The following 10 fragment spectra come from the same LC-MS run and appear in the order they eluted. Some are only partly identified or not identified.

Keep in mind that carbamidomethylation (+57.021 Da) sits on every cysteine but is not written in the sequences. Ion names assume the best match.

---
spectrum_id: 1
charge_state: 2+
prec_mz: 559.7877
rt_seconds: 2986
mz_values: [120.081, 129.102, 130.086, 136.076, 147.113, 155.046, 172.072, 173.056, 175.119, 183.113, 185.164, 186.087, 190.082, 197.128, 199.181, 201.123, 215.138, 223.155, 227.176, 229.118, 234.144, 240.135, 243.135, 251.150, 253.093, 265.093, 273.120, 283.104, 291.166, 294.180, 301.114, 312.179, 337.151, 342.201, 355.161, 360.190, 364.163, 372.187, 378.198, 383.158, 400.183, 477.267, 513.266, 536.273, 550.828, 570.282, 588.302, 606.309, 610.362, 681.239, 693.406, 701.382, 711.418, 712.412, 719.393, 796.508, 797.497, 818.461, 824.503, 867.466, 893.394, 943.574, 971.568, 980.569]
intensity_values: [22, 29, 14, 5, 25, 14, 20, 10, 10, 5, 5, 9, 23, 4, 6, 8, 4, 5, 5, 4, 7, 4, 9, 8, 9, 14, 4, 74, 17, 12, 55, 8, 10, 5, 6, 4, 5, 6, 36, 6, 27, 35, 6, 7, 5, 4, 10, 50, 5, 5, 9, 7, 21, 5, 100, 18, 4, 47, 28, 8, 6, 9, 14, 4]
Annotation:
y1 +K 147.113
y2 +S 234.144
y3 +G 291.166
y4 +S 378.198
y5 +V 477.267
y6 +E 606.309
y7 +L 719.393
y8 +V 818.461
b2 +[+27.9949]-SG 173.056
b3 +Q 301.114
b4 +V 400.183
b5 +L 513.266
y1-H2O 129.102
y1-NH3 130.086
y4-H2O 360.190
y6-H2O 588.302
y7-H2O 701.382
b2-H2O 155.046
b3-H2O 283.104
b4-NH3 383.158
a3 273.120
a4 372.187
internal-GQ 186.087
internal-EV-CO 201.123
internal-LE-CO 215.138
internal-EV 229.118
internal-LE 243.135
internal-VLE 342.201
Peptide candidates:
1) [+27.9949]-SGQVLEVSGSK: 85%
2) another sequence or form: 15%
Protein: V-type proton ATPase subunit B, brain isoform (Atp6v1b2, P62814)
Measured neutral mass: 1117.561 Da
Residues the ladder does not order: S1-G2

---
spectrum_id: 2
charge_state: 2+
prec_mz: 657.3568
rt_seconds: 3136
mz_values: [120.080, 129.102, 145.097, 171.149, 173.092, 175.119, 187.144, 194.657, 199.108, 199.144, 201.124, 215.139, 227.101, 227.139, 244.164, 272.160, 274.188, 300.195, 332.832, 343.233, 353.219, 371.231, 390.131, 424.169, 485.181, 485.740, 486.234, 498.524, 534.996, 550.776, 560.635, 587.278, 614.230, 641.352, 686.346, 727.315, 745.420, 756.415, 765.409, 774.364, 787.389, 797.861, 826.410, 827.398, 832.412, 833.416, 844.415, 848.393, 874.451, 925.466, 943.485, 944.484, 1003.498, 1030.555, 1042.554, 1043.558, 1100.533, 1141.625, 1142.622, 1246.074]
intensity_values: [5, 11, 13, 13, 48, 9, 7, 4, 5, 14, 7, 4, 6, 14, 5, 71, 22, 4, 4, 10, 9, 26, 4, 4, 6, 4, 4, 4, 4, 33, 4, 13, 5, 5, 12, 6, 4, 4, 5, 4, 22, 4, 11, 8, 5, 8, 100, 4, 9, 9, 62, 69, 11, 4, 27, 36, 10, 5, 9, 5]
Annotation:
y1 +R 175.119
y2 +V 274.188
y4 +D[-18.0106]D 486.234
y5 +T 587.278
y6 +V 686.346
y7 +T 787.389
y8 +G 844.415
y9 +V 943.485
y10 +V 1042.554
y11 +V 1141.625
b2 +TA 173.092
b3 +V 272.160
b4 +V 371.231
y8-H2O 826.410
y8-NH3 827.398
y9-H2O 925.466
b4-H2O 353.219
a2 145.097
a3 244.164
a4 343.233
internal-VV-CO 171.149
internal-VV 199.144
internal-TV 201.124
y9 iso1 944.484
Peptide candidates:
1) TAVVVGTVTD[-18.0106]DVR: 45%
2) TAVVVGTVTDD[-18.0106]VR: 45%
The site of the modification is ambiguous.
Protein: Large ribosomal subunit protein eL18 (Rpl18, P35980)
Measured neutral mass: 1312.699 Da

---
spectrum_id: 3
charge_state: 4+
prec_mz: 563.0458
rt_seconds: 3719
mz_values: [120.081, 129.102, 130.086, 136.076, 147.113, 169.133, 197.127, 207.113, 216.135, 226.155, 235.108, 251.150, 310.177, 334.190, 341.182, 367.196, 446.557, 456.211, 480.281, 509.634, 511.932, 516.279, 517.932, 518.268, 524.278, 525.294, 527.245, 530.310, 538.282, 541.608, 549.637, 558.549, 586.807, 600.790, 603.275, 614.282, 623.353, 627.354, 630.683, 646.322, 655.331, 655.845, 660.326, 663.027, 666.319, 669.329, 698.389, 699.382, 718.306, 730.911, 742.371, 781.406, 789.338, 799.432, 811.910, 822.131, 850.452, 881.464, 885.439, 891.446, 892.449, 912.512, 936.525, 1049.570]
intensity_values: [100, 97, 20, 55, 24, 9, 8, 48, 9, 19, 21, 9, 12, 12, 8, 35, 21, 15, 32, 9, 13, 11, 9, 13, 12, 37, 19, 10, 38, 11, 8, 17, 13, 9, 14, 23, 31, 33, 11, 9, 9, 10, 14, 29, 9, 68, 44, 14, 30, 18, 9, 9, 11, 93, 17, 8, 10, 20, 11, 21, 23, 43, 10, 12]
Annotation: no assignments
Peptide candidates: unassigned
Measured neutral mass: 2248.154 Da

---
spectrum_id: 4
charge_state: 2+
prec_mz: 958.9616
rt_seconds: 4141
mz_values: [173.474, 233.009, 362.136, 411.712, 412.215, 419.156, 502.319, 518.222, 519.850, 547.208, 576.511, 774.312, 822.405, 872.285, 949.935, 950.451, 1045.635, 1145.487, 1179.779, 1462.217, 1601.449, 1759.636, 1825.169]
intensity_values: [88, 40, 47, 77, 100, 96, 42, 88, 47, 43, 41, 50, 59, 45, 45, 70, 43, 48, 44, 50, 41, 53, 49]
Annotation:
y7 822.405
b3 +[+27.9949]-GEF 362.136
b4 +G 419.156
b5 +V 518.222
precursor-NH3(2+) 950.451
Peptide candidates:
1) [+27.9949]-GEFGVYLVSDGSSRPYR: 40%
2) another sequence or form: 60%
Measured neutral mass: 1915.909 Da

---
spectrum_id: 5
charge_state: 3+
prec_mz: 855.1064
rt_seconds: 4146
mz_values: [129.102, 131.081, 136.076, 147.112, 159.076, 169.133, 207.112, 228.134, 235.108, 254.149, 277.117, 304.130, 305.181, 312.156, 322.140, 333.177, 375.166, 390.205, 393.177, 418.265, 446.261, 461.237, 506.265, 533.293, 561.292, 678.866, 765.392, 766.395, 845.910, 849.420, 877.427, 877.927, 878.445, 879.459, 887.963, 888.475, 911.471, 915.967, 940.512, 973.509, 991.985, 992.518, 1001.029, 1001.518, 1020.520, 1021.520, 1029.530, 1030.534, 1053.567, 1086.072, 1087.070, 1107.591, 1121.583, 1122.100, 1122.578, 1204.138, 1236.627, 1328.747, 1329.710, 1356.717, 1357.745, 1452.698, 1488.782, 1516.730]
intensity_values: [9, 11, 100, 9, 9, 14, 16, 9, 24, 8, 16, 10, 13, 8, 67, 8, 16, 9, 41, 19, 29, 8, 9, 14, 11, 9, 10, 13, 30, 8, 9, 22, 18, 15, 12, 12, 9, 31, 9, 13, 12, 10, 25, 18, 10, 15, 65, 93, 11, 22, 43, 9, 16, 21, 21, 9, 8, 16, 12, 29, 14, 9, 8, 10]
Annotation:
y1 +K 147.112
y3 +GT 305.181
y4 +L 418.265
y5 +D 533.293
y12 1328.747
y13 +C 1488.782
y17(2+) 915.967
y19(2+) +GL 1001.029
y20(2+) +G 1029.530
y21(2+) +L 1086.072
y22(2+) +A 1121.583
b2 +SA 159.076
b3 +Y 322.140
b4 +A 393.177
b5 +L 506.265
y1-H2O 129.102
y16-H2O(2+) 878.445
y20-H2O(2+) 1020.520
b3-H2O 304.130
b4-H2O 375.166
a2 131.081
internal-AY-CO 207.112
internal-LGG 228.134
internal-AY 235.108
imm Y 136.076
Peptide candidates:
1) SAYALGGLGS[+27.9949]GICPNKETLIDLGTK: 50%
2) SAYALGGLGSGICPNKET[+27.9949]LIDLGTK: 35%
3) SAYALGGLGSGICPNKETLIDLGT[+27.9949]K: 5%
The site of the modification is ambiguous.
Protein: Carbamoyl-phosphate synthase [ammonia], mitochondrial (Cps1, Q8C196)
Measured neutral mass: 2562.297 Da

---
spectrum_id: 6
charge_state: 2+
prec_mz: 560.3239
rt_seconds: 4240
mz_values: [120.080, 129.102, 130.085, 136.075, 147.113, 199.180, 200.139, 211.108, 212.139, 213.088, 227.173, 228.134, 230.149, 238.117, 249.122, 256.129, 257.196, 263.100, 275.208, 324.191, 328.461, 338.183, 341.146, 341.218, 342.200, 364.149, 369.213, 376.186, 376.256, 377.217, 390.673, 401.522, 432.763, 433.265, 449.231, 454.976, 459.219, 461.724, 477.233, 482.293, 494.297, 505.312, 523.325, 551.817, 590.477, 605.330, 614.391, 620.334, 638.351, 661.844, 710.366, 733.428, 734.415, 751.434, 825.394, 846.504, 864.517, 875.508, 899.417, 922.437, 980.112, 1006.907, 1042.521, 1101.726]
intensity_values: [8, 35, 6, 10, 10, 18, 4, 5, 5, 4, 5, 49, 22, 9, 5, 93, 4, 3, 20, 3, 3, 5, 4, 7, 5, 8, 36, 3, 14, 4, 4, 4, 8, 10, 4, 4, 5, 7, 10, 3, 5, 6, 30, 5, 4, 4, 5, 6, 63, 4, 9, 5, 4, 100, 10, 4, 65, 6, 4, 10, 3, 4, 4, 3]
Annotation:
y1 +K 147.113
y2 +K 275.208
y3 +T 376.256
y4 +F 523.325
y5 +D 638.351
y6 +I 751.434
y7 +L 864.517
y7(2+) 432.763
b2 +[+27.9949]-NI 256.129
b3 +L 369.213
b4 +I 482.293
y1-H2O 129.102
y1-NH3 130.085
y2-H2O 257.196
y4-H2O 505.312
y5-H2O 620.334
y6-H2O 733.428
y6-NH3 734.415
y7-H2O 846.504
b2-H2O 238.117
a2 228.134
a3 341.218
internal-IL-CO 199.180
internal-TK-H2O 212.139
internal-IL 227.173
internal-TK 230.149
internal-FT 249.122
internal-DF 263.100
internal-LID 342.200
internal-DFT 364.149
internal-IDF 376.186
internal-FTK 377.217
internal-IDFT 477.233
imm F 120.080
Peptide candidates:
1) [+27.9949]-NILIDFTKK: 90%
Protein: Hexokinase-1 (Hk1, P17710)
Measured neutral mass: 1118.633 Da
Residues the ladder does not order: N1-I2

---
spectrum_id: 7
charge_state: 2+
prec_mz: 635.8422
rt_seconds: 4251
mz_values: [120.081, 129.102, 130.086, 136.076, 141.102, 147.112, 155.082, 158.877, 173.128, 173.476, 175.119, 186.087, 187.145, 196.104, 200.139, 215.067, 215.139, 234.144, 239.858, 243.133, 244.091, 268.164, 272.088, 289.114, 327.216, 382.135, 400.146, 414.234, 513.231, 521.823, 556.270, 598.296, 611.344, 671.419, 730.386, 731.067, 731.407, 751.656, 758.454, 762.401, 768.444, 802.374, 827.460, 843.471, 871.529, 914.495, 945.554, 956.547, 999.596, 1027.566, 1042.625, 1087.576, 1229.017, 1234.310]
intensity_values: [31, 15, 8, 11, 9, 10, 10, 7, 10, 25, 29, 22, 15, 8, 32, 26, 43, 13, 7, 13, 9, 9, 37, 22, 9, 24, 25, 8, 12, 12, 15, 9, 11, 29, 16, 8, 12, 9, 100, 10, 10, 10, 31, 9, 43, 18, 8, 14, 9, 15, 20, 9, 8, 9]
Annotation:
y1 +R 175.119
y6 671.419
y7 +S 758.454
y8 +I 871.529
y9 +Q 999.596
b2 +[+27.9949]-DA 215.067
b3 +G 272.088
b4 +Q 400.146
b5 +I 513.231
b4-H2O 382.135
a3 244.091
Peptide candidates:
1) [+27.9949]-DAGQISGLNVLR: 80%
2) another sequence or form: 20%
Measured neutral mass: 1269.670 Da

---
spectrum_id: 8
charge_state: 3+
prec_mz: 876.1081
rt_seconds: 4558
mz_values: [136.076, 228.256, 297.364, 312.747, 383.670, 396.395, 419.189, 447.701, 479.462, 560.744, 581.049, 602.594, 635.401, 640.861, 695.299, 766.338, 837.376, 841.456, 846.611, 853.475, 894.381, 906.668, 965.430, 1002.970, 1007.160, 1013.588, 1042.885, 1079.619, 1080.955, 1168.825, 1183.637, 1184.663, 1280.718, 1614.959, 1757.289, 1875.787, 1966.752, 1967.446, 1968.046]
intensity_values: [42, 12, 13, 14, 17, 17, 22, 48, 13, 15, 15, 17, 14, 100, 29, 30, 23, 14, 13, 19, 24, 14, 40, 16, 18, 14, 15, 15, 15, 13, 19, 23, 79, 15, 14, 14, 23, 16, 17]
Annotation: no assignments
Peptide candidates: unidentified
Measured neutral mass: 2625.302 Da

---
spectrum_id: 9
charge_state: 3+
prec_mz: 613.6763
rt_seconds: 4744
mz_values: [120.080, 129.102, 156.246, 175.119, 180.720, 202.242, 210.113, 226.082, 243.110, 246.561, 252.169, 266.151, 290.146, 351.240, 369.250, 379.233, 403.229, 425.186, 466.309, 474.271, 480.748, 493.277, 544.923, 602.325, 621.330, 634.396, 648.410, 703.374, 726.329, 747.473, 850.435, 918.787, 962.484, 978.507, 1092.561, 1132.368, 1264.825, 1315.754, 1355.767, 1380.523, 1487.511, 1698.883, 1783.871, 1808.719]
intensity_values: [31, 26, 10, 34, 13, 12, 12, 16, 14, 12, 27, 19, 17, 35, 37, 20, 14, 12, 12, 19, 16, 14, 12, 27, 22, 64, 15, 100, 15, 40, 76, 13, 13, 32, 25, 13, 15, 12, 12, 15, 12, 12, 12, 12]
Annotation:
y1 +R 175.119
y2 +D 290.146
y3 +L 403.229
y4 +A 474.271
y5 +Q 602.325
y6 +T 703.374
y7 +F 850.435
y8 +Q 978.507
y9 +N 1092.561
b3 +[+27.9949]-LKV 369.250
b4 +P 466.309
b6 +PA 634.396
b7 +I 747.473
y8-H2O(2+) 480.748
b2-H2O 252.169
b3-H2O 351.240
internal-NQ 243.110
internal-PPA 266.151
internal-PPAI 379.233
internal-PPAIN 493.277
imm F 120.080
Peptide candidates:
1) [+27.9949]-LKVPPAINQFTQALDR: 90%
Protein: Large ribosomal subunit protein eL8 (Rpl7a, P12970)
Measured neutral mass: 1838.007 Da
Residues the ladder does not order: L1-V3, P5-A6

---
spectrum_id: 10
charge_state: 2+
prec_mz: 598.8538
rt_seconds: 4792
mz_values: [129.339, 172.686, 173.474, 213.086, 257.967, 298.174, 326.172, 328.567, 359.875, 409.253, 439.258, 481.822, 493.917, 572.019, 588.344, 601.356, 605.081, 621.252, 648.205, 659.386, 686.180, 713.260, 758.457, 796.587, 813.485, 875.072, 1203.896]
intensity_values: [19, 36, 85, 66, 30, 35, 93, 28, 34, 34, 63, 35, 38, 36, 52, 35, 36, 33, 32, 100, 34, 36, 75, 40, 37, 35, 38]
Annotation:
y6 588.344
y7 +A 659.386
y8 +V 758.457
b2 +[+27.9949]-SP 213.086
b3 +I 326.172
b4 +L 439.258
a3 298.174
Peptide candidates:
1) [+27.9949]-SPILVATAVAAR: 30%
2) S[+27.9949]PILVATAVAAR: 5%
3) another sequence or form: 65%
The site of the modification is ambiguous.
Measured neutral mass: 1195.693 Da

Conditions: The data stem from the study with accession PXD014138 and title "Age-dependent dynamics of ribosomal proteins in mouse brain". Organism: Mus musculus. Ribosome-enriched fractions briefly run into 1D SDS gel, reduced (DTT), alkylated (iodoacetamide), in-gel trypsin digested; nano-LC on 500 mm x 75 µm C18 column (Ultimate 3000) with Orbitrap Fusion, DDA and DIA acquisition. The sample: strain: CD-1 IGS. Proteolytic enzyme: trypsin. MS/MS acquired on Orbitrap Fusion.